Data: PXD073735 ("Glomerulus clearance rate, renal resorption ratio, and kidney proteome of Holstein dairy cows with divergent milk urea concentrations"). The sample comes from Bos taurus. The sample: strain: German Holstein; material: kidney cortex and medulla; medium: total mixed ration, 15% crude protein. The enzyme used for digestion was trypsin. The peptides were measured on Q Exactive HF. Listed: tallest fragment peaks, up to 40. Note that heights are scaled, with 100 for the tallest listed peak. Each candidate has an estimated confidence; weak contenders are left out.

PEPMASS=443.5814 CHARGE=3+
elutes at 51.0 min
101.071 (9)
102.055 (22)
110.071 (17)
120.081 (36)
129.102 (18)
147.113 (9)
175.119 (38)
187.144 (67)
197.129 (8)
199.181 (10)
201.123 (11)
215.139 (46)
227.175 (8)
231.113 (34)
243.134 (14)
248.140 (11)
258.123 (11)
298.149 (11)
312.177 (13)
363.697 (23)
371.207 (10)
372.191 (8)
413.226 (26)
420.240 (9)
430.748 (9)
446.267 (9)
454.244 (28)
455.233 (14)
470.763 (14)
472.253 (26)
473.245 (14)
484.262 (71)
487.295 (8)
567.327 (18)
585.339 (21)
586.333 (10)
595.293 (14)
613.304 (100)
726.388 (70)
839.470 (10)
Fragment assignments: a1 = 101.071 | imm(E) = 102.055 | imm(H) = 110.071 | imm(F) = 120.081 | y1 = 175.119 | IT-CO internal = 187.144 | IT-H2O internal = 197.129 | IL-CO internal = 199.181 | IT internal = 215.139 | IL internal = 227.175 | LE internal = 243.134 | a2 = 248.140 | b2-H2O = 258.123 | y5-H2O(2+) = 298.149 | y2 = 312.177 | y6(2+) = 363.697 | b3-H2O = 371.207 | b3-NH3 = 372.191 | y3 = 413.226 | y7(2+) = 420.240 | y8(2+) = 470.763 | b4-H2O = 472.253 | y4 = 484.262 | b5-H2O = 585.339 | y5-H2O = 595.293 | y5 = 613.304 | y6 = 726.388 | y7 = 839.470
Call: QFITILEATHR
Chance of being right: 0.99
Other possibilities: nothing close
Formula: C60H97N17O17 | Mass error: -1.9 ppm | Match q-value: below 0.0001 | Species: Bos taurus | Precursor neutral mass: 1327.722 Da